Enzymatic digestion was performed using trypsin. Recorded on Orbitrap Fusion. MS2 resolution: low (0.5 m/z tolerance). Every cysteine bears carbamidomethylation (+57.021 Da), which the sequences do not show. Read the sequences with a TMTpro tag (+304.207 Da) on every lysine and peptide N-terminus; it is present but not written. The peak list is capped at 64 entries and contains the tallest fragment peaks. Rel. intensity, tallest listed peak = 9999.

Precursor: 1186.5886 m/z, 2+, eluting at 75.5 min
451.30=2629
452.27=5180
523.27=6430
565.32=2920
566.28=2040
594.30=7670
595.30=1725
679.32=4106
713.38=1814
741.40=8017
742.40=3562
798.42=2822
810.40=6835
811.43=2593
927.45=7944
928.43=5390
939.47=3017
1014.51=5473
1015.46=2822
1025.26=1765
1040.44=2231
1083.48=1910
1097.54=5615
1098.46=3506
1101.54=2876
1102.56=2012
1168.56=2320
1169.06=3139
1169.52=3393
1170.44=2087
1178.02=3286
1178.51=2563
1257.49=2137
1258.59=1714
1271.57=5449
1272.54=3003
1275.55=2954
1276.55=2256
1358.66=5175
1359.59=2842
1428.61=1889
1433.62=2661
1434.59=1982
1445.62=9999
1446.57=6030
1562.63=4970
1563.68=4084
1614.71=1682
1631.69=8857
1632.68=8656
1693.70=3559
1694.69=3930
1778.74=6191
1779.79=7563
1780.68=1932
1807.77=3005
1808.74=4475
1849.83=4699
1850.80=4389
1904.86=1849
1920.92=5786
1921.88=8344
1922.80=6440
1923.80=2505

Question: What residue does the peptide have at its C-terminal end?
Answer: Residue: lysine (K).

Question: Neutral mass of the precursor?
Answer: The m/z less the proton mass (1.00728), all multiplied by 2, is 2371.163 Da.

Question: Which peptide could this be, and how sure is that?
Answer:
1. FAAFGESSSSGTEMNNK - 99%

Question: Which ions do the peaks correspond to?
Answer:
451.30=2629 y1
452.27=5180 b1
523.27=6430 b2
565.32=2920 y2
566.28=2040 n/a
594.30=7670 b3
595.30=1725 b3 isotope
679.32=4106 y3
713.38=1814 a4
741.40=8017 b4
742.40=3562 b4 isotope
798.42=2822 b5
810.40=6835 y4
811.43=2593 y4 isotope
927.45=7944 b6
928.43=5390 b6 isotope
939.47=3017 y5
1014.51=5473 b7
1015.46=2822 b7 isotope
1025.26=1765 n/a
1040.44=2231 y6
1083.48=1910 b8-H2O
1097.54=5615 y7
1098.46=3506 y7 isotope
1101.54=2876 b8
1102.56=2012 b8 isotope
1168.56=2320 n/a
1169.06=3139 n/a
1169.52=3393 n/a
1170.44=2087 n/a
1178.02=3286 n/a
1178.51=2563 parent-NH3^2
1257.49=2137 b10-H2O
1258.59=1714 b10-H2O isotope
1271.57=5449 y9
1272.54=3003 y9 isotope
1275.55=2954 b10
1276.55=2256 b10 isotope
1358.66=5175 y10
1359.59=2842 y10 isotope
1428.61=1889 y11-NH3
1433.62=2661 b12
1434.59=1982 b12 isotope
1445.62=9999 y11
1446.57=6030 y11 isotope
1562.63=4970 b13
1563.68=4084 b13 isotope
1614.71=1682 y13-NH3
1631.69=8857 y13
1632.68=8656 y13 isotope
1693.70=3559 b14
1694.69=3930 b14 isotope
1778.74=6191 y14
1779.79=7563 n/a
1780.68=1932 n/a
1807.77=3005 b15
1808.74=4475 n/a
1849.83=4699 y15
1850.80=4389 y15 isotope
1904.86=1849 b16-NH3
1920.92=5786 y16
1921.88=8344 b16
1922.80=6440 b16 isotope
1923.80=2505 n/a